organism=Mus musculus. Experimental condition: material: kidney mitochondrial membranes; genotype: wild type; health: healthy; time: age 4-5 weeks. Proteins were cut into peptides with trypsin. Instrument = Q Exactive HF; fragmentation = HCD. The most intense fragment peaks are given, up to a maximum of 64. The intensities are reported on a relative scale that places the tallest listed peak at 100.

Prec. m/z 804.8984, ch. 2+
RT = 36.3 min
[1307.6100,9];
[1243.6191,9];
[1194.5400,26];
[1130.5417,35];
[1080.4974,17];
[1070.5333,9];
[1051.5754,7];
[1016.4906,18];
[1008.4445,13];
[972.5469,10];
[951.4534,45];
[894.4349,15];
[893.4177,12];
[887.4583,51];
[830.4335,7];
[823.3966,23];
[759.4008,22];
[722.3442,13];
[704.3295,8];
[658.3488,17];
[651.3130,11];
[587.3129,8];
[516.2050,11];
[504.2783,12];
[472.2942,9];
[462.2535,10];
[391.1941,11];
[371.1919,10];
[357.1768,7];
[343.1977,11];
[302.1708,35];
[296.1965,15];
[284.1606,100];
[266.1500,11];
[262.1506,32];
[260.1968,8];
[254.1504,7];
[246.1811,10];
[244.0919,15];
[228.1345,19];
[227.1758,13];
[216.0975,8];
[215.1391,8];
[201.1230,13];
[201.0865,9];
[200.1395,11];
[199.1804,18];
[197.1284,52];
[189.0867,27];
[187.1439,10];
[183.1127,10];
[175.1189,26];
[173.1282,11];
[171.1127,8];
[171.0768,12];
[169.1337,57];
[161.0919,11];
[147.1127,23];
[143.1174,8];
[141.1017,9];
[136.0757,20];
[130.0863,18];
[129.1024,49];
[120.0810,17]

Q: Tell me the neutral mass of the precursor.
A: 1607.782 Da, the result of (m/z minus 1.00728) times 2.

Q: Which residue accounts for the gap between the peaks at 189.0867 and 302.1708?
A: Observed 113.0841, residue mass 113.0841, matched to leucine or isoleucine (L/I).

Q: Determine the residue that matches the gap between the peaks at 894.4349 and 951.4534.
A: The interval measures 57.0185 and matches glycine (G), residue mass 57.0215.

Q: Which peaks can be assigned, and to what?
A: y1 at 175.1189; y2 at 262.1506; y3 at 391.1941; y4 at 504.2783; y5 at 651.3130; y6 at 722.3442; y7 at 823.3966; y8 at 894.4349; y9 at 951.4534; y10 at 1080.4974; y11 at 1194.5400; b2 at 189.0867; b3 at 302.1708; y5-CH4SO at 587.3129; y6-CH4SO at 658.3488; y7-CH4SO at 759.4008; y8-CH4SO at 830.4335; y9-CH4SO at 887.4583; y11-CH4SO at 1130.5417; y12-CH4SO at 1243.6191; b2-H2O at 171.0768; b3-H2O at 284.1606; a2 at 161.0919; int. SI-CO at 173.1282; int. SI-H2O at 183.1127; int. IL-CO at 199.1804; int. LN-CO at 200.1395; int. SI at 201.1230; int. NE-CO at 216.0975; int. IL at 227.1758; int. LN at 228.1345; int. NE at 244.0919; int. LNE at 357.1768

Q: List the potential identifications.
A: TSILNEGATAM(ox)LESR
Probability correct: 0.99
Other contenders: none

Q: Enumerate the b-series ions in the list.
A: b2 and b3.